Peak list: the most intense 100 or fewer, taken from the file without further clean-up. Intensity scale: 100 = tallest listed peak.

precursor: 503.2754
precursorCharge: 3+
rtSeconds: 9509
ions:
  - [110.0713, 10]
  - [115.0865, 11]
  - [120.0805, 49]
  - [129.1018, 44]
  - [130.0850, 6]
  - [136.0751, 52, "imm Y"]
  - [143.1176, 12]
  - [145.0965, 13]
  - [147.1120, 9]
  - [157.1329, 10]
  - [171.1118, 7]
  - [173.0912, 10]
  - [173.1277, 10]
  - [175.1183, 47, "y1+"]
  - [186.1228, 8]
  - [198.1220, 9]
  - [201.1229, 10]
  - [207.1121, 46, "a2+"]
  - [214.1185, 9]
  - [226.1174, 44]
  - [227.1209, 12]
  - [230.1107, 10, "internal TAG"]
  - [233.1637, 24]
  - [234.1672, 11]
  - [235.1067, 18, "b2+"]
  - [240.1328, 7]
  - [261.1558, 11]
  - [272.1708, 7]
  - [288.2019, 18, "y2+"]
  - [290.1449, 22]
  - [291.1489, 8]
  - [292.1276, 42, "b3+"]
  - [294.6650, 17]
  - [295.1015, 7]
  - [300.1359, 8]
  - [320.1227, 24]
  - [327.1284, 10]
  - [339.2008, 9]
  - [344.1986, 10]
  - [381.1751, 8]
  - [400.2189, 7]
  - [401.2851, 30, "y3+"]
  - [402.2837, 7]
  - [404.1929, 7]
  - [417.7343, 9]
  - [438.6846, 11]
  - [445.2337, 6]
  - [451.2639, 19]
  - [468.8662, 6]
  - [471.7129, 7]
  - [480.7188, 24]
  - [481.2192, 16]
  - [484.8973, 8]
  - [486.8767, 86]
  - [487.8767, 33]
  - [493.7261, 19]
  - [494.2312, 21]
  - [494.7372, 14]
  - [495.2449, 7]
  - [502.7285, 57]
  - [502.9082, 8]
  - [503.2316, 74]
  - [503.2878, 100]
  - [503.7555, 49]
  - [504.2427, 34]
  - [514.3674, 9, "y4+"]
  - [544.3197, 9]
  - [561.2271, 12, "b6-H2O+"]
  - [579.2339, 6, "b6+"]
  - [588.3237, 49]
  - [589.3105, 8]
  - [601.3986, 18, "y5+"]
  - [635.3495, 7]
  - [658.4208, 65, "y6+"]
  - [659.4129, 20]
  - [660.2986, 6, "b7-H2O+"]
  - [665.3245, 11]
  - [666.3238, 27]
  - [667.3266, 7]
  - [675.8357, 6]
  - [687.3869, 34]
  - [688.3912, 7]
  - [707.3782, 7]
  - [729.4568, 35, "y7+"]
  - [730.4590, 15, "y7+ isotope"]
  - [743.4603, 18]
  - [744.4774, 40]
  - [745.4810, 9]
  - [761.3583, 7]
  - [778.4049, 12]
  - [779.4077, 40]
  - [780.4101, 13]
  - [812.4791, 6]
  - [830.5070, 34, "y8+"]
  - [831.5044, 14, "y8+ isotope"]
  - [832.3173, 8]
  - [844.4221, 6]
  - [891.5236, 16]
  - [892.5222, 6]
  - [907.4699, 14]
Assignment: AYGGETVTAGSILIR (confidence 0.99)
Formula: C66H110N18O22
Error: +0.1 ppm
Bond coverage: 11 of 14
Precursor neutral mass: 1506.804 Da

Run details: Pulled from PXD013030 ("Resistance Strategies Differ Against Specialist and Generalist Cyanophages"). Sample details: organism: Synechococcus; treatment: cyanophage infection. The sample was digested using trypsin. Fragmentation was carried out by HCD, with Q Exactive as the instrument.